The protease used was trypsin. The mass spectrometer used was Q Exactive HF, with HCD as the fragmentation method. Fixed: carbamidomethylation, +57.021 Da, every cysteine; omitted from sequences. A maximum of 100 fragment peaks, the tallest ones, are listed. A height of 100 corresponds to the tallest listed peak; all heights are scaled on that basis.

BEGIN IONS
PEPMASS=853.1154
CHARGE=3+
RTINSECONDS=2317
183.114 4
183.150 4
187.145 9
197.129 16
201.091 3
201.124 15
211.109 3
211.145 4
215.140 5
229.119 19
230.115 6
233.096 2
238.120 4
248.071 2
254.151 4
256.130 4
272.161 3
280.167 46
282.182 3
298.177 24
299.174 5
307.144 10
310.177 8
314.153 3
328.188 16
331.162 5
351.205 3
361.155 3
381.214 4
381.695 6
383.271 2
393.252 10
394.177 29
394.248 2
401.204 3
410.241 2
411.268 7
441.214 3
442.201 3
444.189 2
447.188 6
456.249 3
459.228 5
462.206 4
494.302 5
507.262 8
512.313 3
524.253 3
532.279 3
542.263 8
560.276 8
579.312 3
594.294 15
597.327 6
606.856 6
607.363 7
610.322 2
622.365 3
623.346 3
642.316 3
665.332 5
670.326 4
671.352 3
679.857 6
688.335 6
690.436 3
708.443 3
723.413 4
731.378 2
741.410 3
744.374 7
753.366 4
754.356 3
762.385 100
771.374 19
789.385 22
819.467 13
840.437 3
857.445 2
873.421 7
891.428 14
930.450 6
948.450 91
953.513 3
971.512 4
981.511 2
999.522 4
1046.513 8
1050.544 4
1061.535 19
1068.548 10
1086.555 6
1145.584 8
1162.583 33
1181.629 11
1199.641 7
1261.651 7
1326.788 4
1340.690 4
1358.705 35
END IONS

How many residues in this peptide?
It contains 24 residues.

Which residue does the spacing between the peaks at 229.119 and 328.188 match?
Subtraction gives 99.069, which matches the residue mass of valine (V) (99.068).

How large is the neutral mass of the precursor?
The calculation (m/z − 1.00728) × 3 returns 2556.324 Da.

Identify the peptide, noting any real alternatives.
EVVMTQTPLSLPVTLGEPASISCK - near certain

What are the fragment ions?
y(2)+ at 307.144, y(3)+ at 394.177, y(4)+ at 507.262, y(5)+ at 594.294, y(6)+ at 665.332, y(7)+ at 762.385, y(7)++ at 381.695, y(8)+ at 891.428, y(9)+ at 948.450, y(10)+ at 1061.535, y(11)+ at 1162.583, y(12)+ at 1261.651, y(13)+ at 1358.705, y(13)++ at 679.857, b(2)+ at 229.119, b(3)+ at 328.188, b(4)+ at 459.228, b(5)+ at 560.276, b(6)+ at 688.335, b(7)+ at 789.385, b(9)+ at 999.522, b(10)+ at 1086.555, b(11)+ at 1199.641, y(7)-H2O+ at 744.374, y(8)-H2O+ at 873.421, y(13)-H2O+ at 1340.690, b(2)-H2O+ at 211.109, b(3)-H2O+ at 310.177, b(4)-H2O+ at 441.214, b(5)-H2O+ at 542.263, b(6)-H2O+ at 670.326, b(7)-H2O+ at 771.374, b(9)-H2O+ at 981.511, b(10)-H2O+ at 1068.548, b(11)-H2O+ at 1181.629, a(2)+ at 201.124, a(5)+ at 532.279, int(PL-CO) at 183.150, int(TL-CO) at 187.145, int(PV) at 197.129, int(PL) at 211.145, int(TL) at 215.140, int(TQ) at 230.115, int(MT) at 233.096, int(PAS-H2O) at 238.120, int(SC) at 248.071, int(TLG-H2O) at 254.151, int(PAS) at 256.130, int(TLG) at 272.161, int(PLS-H2O) at 280.167, int(PLS) at 298.177, int(TQT) at 331.162, int(MTQ) at 361.155, int(TLGE) at 401.204, int(PASIS) at 456.249, int(MTQT) at 462.206, int(PVTLGE) at 597.327

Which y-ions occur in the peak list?
y2, y3, y4, y5, y6, y7, y8, y9, y10, y11, y12 and y13.